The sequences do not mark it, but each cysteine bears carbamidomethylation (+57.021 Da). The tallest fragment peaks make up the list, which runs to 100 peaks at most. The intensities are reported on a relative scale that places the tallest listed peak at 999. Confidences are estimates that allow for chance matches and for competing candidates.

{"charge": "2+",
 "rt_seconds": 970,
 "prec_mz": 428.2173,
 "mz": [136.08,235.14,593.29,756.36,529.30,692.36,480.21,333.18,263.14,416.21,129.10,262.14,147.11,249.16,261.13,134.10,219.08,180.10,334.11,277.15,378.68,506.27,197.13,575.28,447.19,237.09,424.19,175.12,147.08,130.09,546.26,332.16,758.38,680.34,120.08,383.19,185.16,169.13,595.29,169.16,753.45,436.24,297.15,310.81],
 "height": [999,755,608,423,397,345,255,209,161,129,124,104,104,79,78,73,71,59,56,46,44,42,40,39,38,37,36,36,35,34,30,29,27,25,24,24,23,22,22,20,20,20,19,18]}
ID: VYLM[Oxidation]EGK (0.99)
Modified residues: oxidation on M4
Molecular formula: C38H62N8O12S
Mass error: -0.9 ppm
Intensity explained: 86%
Observed mass: 854.420 Da
Residues the ladder does not order: E5-G6
Fragment matches: y(1) 147.11, y(3) 333.18, y(4) 480.21, y(5) 593.29, y(6) 756.36, y(6)^2 378.68, b(2) 263.14, y(1)-H2O 129.10, y(1)-NH3 130.09, y(4)-CH4SO 416.21, y(5)-CH4SO 529.30, y(5)-H2O 575.28, y(6)-CH4SO 692.36, a(2) 235.14, internal-YL-CO 249.16, internal-LM[Oxidation] 261.13, internal-YL 277.15, internal-M[Oxidation]EG 334.11, internal-YLM[Oxidation] 424.19, internal-LM[Oxidation]EG 447.19, Y immonium 136.08

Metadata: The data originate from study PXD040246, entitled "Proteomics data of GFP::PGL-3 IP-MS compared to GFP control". Taxonomy: Caenorhabditis elegans. Recorded for this sample: material: embryos; treatment: heat stress (26 °C); extract: GFP-Trap immunoprecipitation. The protein sample was treated with trypsin for digestion. Fragmentation by HCD; spectra measured on Orbitrap Exploris 480.